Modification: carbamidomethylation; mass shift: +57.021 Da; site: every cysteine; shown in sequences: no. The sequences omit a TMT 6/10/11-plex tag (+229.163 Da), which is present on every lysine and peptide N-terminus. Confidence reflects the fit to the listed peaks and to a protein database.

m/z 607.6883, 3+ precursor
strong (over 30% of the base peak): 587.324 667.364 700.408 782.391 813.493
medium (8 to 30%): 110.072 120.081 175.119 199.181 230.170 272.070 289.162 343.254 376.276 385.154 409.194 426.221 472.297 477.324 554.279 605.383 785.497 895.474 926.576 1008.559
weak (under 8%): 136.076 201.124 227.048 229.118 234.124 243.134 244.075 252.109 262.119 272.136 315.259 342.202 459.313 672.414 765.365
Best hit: LEN[Deamidated]LLLLDLQHNR
Reliability: 99%
Molecular formula: C78[13C]4H138N21[15N]O24; Calculated monoisotopic mass: 1820.0359 Da; Precursor error: +3.9 ppm; Explained intensity: 79%; Bond coverage: 12 of 12; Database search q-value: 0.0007; Protein's organism: Mus musculus; Neutral mass: 1820.043 Da; Residues whose order the peaks leave open: none
Ion assignments: immonium H at 110.072; y(1) at 175.119; internal N[Deamidated]L-CO at 201.124; internal N[Deamidated]L at 229.118; intact tag at 230.170; internal HN at 252.109; y(2)-NH3 at 272.136; y(2) at 289.162; a(1) at 315.259; internal N[Deamidated]LL at 342.202; b(1) at 343.254; y(3)-NH3 at 409.194; y(3) at 426.221; b(2) at 472.297; y(4) at 554.279; b(3) at 587.324; y(5) at 667.364; a(4) at 672.414; b(4) at 700.408; y(6)-NH3 at 765.365; y(6) at 782.391; a(5) at 785.497; b(5) at 813.493; y(7) at 895.474; b(6) at 926.576; y(8) at 1008.559

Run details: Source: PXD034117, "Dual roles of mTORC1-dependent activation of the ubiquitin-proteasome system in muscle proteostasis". The specimen is from Mus musculus. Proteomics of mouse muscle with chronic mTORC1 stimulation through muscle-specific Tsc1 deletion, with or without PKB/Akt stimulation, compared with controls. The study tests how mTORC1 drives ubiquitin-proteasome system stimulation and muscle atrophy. Conditions of this sample: material: skeletal muscle. The proteins were cleaved with trypsin. Acquisition was done on Q Exactive HF.